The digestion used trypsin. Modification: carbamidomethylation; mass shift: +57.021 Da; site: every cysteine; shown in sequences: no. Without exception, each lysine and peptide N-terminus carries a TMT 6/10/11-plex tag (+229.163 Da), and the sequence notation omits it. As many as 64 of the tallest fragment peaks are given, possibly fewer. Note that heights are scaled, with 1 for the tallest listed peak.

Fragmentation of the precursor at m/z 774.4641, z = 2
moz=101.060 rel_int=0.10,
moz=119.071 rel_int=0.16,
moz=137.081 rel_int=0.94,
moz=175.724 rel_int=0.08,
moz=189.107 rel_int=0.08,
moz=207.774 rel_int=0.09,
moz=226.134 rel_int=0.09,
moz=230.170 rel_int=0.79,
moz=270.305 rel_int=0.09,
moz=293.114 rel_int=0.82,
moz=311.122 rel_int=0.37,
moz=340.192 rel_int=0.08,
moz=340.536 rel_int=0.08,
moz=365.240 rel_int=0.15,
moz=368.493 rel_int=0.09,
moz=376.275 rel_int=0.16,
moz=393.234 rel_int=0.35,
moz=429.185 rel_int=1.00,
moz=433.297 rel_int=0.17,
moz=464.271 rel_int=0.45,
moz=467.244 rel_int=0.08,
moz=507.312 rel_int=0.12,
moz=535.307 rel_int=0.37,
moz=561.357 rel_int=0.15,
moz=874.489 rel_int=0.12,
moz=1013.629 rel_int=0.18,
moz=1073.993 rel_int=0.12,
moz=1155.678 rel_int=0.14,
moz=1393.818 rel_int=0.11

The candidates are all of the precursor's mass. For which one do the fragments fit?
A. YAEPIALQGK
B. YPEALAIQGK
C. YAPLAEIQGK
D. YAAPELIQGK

Candidate D.

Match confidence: 99%
Peak identities: 230.170 intact tag; 365.240 a1+; 376.275 y1+; 393.234 b1+; 433.297 y2+; 464.271 b2+; 507.312 y7++; 535.307 b3+; 561.357 y3+; 874.489 b6+; 1013.629 y7+; 1155.678 y9+